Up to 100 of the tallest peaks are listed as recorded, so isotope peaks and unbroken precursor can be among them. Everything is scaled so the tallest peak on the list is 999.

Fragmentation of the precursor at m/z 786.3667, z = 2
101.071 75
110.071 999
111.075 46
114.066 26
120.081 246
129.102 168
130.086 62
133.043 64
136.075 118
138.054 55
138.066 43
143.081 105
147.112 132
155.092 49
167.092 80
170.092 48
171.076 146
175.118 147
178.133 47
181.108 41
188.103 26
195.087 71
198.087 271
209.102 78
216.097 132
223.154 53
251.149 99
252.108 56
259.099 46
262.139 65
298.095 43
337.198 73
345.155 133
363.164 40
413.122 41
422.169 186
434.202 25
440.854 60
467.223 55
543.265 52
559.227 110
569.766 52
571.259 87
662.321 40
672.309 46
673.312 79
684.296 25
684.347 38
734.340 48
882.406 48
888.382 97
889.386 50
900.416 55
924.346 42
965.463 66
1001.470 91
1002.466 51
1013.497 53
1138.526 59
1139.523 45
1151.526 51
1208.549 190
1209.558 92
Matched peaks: 147.11 (y1 +K); 262.14 (y2 +D); 422.17 (y3 +C(+57.02)); 559.23 (y4 +H); 672.31 (y5 +L); 888.38 (y7 +SE); 1001.47 (y8 +L); 1138.53 (y9 +H); 569.77 (y9^2+); 216.10 (b2 +(+57.02)-GT); 363.16 (b3 +F); 434.20 (b4 +A); 571.26 (b5 +H); 684.35 (b6 +L); 900.42 (b8 +SE); 1013.50 (b9 +L); 129.10 (y1-H2O); 130.09 (y1-NH3); 198.09 (b2-H2O); 345.16 (b3-H2O); 882.41 (b8-H2O); 188.10 (a2); 543.27 (a5); 181.11 (int(AH-CO)); 209.10 (int(AH)); 223.15 (int(HL-CO)); 251.15 (int(HL)); 298.10 (int(HC(+57.02))); 413.12 (int(HC(+57.02)D)); 467.22 (int(HLSE)); 110.07 (imm H); 120.08 (imm F); 133.04 (imm C(cam)); 111.08 (imm H iso1); 889.39 (y7 iso1); 1002.47 (y8 iso1); 1139.52 (y9 iso1)
Match: (+57.02)-GTFAHLSELHC(+57.02)DK (70%)
Precursor neutral mass: 1570.719 Da

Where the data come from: Species sampled: Rattus norvegicus. Recorded for this sample: method: nanoLC-MS/MS, data-dependent acquisition, label-free. Digestion of the proteins employed trypsin.